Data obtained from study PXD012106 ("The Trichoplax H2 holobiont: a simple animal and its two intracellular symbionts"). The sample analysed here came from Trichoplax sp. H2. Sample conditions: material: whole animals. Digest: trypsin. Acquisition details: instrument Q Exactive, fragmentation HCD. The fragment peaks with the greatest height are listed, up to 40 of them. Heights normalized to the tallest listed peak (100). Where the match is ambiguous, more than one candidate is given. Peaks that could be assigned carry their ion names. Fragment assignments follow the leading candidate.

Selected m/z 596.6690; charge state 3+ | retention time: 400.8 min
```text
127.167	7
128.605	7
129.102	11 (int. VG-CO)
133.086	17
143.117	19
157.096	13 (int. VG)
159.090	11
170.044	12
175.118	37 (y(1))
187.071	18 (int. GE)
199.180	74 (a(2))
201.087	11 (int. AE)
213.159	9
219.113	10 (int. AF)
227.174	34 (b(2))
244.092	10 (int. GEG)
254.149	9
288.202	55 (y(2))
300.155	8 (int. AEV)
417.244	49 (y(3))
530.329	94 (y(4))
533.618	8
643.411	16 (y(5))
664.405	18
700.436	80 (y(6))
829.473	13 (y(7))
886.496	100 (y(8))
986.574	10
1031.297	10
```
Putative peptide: LLASAFAEVGEGLIELR, probability 99%
Modified residues: none
Precursor mass error: +1.3 ppm
Explained intensity: 82%
Cleavages seen: 9 of 16
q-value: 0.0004
Order taken from the database: A3-V9